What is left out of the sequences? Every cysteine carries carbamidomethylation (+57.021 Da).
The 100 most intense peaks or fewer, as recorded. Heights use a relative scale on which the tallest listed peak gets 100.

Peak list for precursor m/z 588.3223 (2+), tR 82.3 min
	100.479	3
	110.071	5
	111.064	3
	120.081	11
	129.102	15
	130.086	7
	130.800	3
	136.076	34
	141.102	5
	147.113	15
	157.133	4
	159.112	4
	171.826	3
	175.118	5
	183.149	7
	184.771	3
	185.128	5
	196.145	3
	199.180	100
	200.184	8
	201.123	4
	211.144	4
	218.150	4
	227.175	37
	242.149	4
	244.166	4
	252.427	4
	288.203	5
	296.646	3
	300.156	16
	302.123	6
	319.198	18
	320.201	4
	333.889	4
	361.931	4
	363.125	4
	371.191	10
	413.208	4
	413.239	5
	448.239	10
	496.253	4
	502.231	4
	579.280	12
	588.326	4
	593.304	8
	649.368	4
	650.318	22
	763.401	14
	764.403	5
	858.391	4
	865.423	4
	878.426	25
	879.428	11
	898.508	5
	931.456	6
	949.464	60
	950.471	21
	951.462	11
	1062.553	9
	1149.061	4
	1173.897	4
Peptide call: LLADLAMETAK
Confidence in the match: 99%
Mods: none; Chemical formula: C51H90N12O17S; Monoisotopic mass: 1174.6268 Da; Intensity explained: 70%; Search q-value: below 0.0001; Order not fixed by the main ion series: none
Peak annotations: 129.102 y1-H2O, 130.086 y1-NH3, 147.113 y1, 157.133 internal-LA-CO, 185.128 internal-LA, 199.180 a2, 200.184 a2 iso1, 201.123 y2-NH3, 218.150 y2, 227.175 b2, 300.156 internal-LAD, 319.198 y3, 320.201 y3 iso1, 371.191 internal-ADLA, 413.239 b4, 448.239 y4, 579.280 y5, 650.318 y6, 763.401 y7, 764.403 y7 iso1, 878.426 y8, 879.428 y8 iso1, 931.456 y9-H2O, 949.464 y9, 950.471 y9 iso1, 1062.553 y10

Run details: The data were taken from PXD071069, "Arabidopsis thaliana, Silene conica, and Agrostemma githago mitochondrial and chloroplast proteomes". Recorded for this sample: organism: Arabidopsis thaliana; strain: Col-0; material: purified chloroplasts from rosette leaves; time: about 9 weeks after sowing; medium: potting mix, short day (10 h light); extract: PreOmics iST lysis, S-trap tryptic digest. Digestion protease: trypsin. Acquisition: HCD on Q Exactive HF.